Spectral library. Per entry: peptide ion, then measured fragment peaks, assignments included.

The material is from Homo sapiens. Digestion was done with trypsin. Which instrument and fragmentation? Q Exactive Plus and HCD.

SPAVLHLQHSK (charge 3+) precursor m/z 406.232
86.097 388 immonium L/I
89.060 25
97.727 24
101.071 26 immonium Q
102.055 133
110.071 519 immonium H
116.071 56
120.081 89
127.087 26
129.102 367 y1-H2O
130.086 132 y1-NH3
133.086 27
136.075 115
139.086 25
141.102 118
143.118 230
147.112 252 y1
155.082 50
157.097 614 a2
157.109 23
161.092 22
169.097 223
169.133 111
171.113 198
175.119 283
185.092 258 b2
185.165 51
194.994 26
197.128 128
201.123 48
210.025 130
212.020 226
213.134 143
216.134 57 y2-H2O
223.155 22
225.097 55
227.066 57
234.144 177 y2
239.148 55
245.660 49
251.149 69
256.127 60 b3
256.650 57
259.657 47
268.165 118 int PAV
276.155 29
285.161 264
286.181 30
288.202 189
304.162 70
306.677 26 y5++
333.668 52
342.674 221
356.684 26
357.182 28
361.220 26
363.219 94
366.205 26 y6-H2O++
371.207 141 y3
371.549 86
374.224 85
375.206 236 y6++
377.220 712 y10+++
378.215 52
381.251 46 int PAVL
389.183 152
398.190 999
400.235 22 parent-H2O+++
421.255 47 int AVLH
422.742 28 y7-H2O++
425.260 105
431.749 195 y7++
442.277 23
480.182 53
481.285 141 y8++
482.237 66 y4-NH3
490.166 23
492.279 25 b9++
499.263 79 y4
501.279 72
507.792 76 y9-H2O++
508.175 46
512.292 60
516.238 141
516.801 472 y9++
534.343 22
565.325 82 y10++
565.829 103 y10++ M+1
569.314 149
571.352 49
584.358 71
612.346 191 y5
615.310 26
628.378 91
667.311 23
684.338 104
732.193 23
749.403 180 y6
862.491 109 y7
863.481 57
Confidence: 0.99